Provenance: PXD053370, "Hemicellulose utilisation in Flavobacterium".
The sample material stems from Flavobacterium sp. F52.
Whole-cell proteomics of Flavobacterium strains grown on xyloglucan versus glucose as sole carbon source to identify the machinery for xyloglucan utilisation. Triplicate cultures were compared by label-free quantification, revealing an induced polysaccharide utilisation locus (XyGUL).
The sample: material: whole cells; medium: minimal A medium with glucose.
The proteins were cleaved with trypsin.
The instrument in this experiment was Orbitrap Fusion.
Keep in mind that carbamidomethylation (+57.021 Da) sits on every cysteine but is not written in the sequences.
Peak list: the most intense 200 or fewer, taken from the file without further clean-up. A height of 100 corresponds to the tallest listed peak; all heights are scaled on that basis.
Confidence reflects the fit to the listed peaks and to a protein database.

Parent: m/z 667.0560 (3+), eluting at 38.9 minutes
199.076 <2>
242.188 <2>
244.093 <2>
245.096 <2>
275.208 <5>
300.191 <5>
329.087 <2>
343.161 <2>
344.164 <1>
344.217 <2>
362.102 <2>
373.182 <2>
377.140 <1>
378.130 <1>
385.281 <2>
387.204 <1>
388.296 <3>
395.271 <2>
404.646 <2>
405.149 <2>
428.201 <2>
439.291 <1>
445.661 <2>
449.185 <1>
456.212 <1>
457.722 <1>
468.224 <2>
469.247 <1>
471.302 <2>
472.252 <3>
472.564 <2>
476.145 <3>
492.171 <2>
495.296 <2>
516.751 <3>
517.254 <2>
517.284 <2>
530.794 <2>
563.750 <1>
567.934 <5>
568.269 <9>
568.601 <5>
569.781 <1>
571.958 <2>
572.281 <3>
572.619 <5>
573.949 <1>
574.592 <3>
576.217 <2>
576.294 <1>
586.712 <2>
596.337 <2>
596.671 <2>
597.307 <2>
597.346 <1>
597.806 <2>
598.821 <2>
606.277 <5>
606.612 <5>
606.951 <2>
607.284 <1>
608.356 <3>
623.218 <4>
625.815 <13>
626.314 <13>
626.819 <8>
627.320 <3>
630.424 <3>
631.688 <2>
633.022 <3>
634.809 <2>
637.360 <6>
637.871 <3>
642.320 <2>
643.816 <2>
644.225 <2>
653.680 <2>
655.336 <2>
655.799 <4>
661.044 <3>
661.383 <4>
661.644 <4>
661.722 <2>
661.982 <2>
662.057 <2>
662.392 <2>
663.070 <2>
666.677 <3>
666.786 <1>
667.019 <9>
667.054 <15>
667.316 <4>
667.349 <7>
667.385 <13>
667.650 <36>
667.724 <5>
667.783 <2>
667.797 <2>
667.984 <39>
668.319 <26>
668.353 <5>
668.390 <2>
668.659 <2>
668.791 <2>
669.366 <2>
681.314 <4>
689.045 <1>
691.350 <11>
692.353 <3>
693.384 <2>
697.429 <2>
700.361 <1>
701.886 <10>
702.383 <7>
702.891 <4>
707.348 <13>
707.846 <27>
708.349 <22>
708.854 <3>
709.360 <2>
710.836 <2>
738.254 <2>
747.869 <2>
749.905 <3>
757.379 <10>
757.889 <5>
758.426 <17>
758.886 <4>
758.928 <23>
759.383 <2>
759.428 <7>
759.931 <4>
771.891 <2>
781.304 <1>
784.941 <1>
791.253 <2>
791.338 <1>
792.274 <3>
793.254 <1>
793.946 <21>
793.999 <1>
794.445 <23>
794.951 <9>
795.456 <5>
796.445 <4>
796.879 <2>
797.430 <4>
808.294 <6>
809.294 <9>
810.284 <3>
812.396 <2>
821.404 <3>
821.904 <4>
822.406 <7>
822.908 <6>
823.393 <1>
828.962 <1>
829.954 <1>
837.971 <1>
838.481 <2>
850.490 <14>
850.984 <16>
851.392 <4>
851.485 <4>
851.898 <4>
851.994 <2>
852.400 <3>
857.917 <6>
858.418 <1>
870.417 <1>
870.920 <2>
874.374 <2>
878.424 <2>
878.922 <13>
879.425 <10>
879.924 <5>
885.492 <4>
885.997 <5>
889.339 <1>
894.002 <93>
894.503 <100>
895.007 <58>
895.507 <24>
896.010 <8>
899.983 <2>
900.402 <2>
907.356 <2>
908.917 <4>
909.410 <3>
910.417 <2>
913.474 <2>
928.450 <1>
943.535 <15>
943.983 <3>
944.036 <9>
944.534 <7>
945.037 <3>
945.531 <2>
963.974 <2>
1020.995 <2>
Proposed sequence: LVSLALEERNPFEIIKK
Assignment confidence: confident, 99%
PTMs: none | Formula: C92H155N23O26 | Matched intensity: 48% | Cleavages seen: 11 of 16 | Observed mass: 1998.146 Da | Stretches of unproven order: E8-F12
Identified fragments:
* 894.50 = y15++ isotope
* 894.00 = y15++
* 895.01 = y15++ 2nd isotope
* 895.51 = y15++ 3rd isotope
* 794.45 = y13++ isotope
* 758.93 = y12++ isotope
* 793.95 = y13++
* 758.43 = y12++
* 850.98 = y14++ isotope
* 943.54 = y16++
* 667.05 = precursor+++
* 850.49 = y14++
* 667.39 = precursor+++ isotope
* 701.89 = y11++
* 944.04 = y16++ isotope
* 794.95 = y13++ 2nd isotope
* 944.53 = y16++ 2nd isotope
* 702.38 = y11++ isotope
* 759.43 = y12++ 2nd isotope
* 637.36 = y10++
* 667.72 = precursor+++ 2nd isotope
* 795.46 = y13++ 3rd isotope
* 275.21 = y2
* 300.19 = b3
* 886.00 = y15-NH3++ isotope
* 661.38 = precursor-NH3+++
* 851.49 = y14++ 2nd isotope
* 797.43 = b14-H2O++
* 885.49 = y15-NH3++
* 759.93 = y12++ 3rd isotope
* 945.04 = y16++ 3rd isotope
* 661.04 = precursor-H2O+++
* 388.30 = y3
* 749.91 = b13++
* 630.42 = y5
* 596.67 = y15+++ isotope
* 661.72 = precursor-NH3+++ isotope
* 662.06 = precursor-NH3+++ 2nd isotope
* 693.38 = y11-NH3++
* 596.34 = y15+++
* 662.39 = precursor-NH3+++ 3rd isotope
* 851.99 = y14++ 3rd isotope
* 395.27 = b4-H2O
* 784.94 = y13-H2O++